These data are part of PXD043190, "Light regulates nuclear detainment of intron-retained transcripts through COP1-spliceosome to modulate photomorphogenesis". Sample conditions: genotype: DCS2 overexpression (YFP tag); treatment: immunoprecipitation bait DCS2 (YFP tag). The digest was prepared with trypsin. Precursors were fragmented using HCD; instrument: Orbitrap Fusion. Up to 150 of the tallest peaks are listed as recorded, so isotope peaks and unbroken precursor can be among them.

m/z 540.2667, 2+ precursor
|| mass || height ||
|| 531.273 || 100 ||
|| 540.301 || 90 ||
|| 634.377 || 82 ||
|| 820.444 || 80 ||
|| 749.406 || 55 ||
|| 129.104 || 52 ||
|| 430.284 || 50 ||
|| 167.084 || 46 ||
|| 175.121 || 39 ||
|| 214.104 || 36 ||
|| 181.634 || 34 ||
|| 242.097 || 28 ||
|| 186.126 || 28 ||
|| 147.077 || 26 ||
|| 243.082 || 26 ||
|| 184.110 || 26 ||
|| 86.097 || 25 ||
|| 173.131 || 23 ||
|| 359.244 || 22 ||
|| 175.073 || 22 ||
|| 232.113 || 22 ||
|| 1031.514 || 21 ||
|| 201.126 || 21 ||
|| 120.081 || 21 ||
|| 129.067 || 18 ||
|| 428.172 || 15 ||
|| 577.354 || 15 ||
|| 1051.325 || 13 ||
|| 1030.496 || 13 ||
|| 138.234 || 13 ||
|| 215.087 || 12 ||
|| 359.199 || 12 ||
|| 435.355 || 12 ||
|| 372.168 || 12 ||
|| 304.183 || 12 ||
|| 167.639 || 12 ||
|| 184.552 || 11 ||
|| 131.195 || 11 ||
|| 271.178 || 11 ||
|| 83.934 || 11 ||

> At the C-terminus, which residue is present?
The residue is arginine (R).

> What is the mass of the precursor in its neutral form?
The calculation (m/z − 1.00728) × 2 returns 1078.519 Da.

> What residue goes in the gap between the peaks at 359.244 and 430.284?
The separation is 71.040, consistent with alanine (A) at residue mass 71.037.

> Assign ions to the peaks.
mz,ion
86.10,immonium L/I
120.08,immonium F
175.12,y(1)
232.11,a(2)
242.10,b(2)-H2O
243.08,b(2)-NH3
271.18,y(2)-NH3
359.24,y(3)
430.28,y(4)
531.27,parent-H2O(2+)
577.35,y(5)
634.38,y(6)
749.41,y(7)
820.44,y(8)

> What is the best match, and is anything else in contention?
1) QMADGFAAIR [99%]

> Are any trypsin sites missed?
Zero.

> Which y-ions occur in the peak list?
y1, y3, y4, y5, y6, y7 and y8.

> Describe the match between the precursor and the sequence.
Calculation gives m/z 540.2688, hence an error of -3.8 ppm.